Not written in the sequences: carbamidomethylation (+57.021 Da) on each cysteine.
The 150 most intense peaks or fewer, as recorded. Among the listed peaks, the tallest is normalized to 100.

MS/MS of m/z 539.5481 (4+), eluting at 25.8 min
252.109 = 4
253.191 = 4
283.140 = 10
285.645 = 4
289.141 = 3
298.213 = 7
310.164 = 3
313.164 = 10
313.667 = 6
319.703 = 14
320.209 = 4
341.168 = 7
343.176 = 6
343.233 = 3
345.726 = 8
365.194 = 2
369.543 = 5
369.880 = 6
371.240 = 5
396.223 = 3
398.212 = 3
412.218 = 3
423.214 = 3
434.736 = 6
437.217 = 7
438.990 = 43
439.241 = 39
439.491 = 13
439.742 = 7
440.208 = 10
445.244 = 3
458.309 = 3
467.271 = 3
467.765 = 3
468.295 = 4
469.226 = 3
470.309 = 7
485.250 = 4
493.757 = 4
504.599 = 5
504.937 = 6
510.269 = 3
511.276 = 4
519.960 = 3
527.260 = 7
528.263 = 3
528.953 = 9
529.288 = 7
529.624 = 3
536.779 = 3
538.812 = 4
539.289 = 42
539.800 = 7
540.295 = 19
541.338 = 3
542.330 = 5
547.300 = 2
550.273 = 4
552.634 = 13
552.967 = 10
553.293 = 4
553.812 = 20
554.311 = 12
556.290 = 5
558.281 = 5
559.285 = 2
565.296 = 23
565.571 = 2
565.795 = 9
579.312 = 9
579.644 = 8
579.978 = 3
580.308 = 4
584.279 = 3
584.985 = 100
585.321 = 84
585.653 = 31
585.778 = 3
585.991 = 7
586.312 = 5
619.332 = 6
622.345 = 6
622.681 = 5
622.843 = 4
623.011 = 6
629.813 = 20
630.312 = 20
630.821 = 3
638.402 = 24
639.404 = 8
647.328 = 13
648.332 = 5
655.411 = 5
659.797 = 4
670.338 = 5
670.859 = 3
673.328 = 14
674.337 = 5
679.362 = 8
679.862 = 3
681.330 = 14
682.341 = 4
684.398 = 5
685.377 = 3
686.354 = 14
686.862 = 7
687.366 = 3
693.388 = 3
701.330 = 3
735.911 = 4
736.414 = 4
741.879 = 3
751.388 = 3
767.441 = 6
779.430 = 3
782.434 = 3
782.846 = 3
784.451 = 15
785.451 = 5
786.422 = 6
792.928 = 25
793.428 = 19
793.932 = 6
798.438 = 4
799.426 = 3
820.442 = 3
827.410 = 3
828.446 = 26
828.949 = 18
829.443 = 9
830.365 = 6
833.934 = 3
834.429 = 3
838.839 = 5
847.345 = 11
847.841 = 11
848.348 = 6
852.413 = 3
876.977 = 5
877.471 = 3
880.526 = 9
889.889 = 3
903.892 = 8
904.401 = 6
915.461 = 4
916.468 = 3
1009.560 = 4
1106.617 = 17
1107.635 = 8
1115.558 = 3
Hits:
  KLTAAGLEIEGMERPAEALR (confidence 90%)
PTMs: none; Error: +7.7 ppm; Bonds covered: 8 of 19; Measured neutral mass: 2154.163 Da
Marked peaks:
m/z 343.233: b(3)
m/z 536.779: y(9)++
m/z 542.330: b(6)
m/z 556.290: y(10)-H2O++
m/z 565.296: y(10)++
m/z 565.795: y(10)++ M+1
m/z 629.813: y(11)++
m/z 630.312: y(11)++ M+1
m/z 655.411: b(7)
m/z 686.354: y(12)++
m/z 741.879: b(14)-NH3++
m/z 767.441: b(8)-NH3
m/z 784.451: b(8)
m/z 785.451: b(8) M+1
m/z 827.410: y(15)-NH3++
m/z 834.429: b(16)++
m/z 880.526: b(9)-NH3
m/z 1009.560: b(10)-NH3

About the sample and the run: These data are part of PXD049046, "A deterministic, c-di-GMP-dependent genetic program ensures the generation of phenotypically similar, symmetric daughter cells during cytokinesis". In terms of species, the sample is from Myxococcus xanthus. Conditions of this sample: material: cells; treatment: biotin 100 µM and cephalexin 35 µg/ml; time: 4 h; medium: 1% CTT liquid medium; extract: streptavidin enrichment of biotinylated proteins, on-bead tryptic digest. Proteins were digested with trypsin. Spectra were acquired by HCD fragmentation; the instrument was Orbitrap Exploris 480.